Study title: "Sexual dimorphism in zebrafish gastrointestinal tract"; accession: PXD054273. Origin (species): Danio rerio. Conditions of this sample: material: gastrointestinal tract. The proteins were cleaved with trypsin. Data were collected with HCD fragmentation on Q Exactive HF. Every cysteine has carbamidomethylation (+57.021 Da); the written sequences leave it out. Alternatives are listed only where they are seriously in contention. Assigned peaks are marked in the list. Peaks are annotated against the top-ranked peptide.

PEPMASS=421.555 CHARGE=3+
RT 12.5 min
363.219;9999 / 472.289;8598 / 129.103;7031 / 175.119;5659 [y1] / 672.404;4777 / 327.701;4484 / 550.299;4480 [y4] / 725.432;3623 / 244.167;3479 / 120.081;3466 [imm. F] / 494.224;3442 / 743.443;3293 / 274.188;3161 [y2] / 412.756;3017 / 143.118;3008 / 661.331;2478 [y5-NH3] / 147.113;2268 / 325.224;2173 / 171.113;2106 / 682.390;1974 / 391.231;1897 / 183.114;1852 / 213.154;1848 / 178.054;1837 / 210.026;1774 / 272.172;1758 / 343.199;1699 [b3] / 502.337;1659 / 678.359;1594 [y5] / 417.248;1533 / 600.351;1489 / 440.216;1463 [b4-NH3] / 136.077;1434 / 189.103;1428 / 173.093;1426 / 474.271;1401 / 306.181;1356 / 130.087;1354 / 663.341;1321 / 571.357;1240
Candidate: KDVNQQEFVR (prob. 99%)
Chemical formula: C54H87N17O18 | Share of listed intensity explained: 21% | Bond coverage: 5 of 9 | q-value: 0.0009 | Source protein: Small ribosomal subunit protein eS19 (rps19, A0A0R4IJ49) | Organism: Danio rerio | Specificity: one end was not made by the enzyme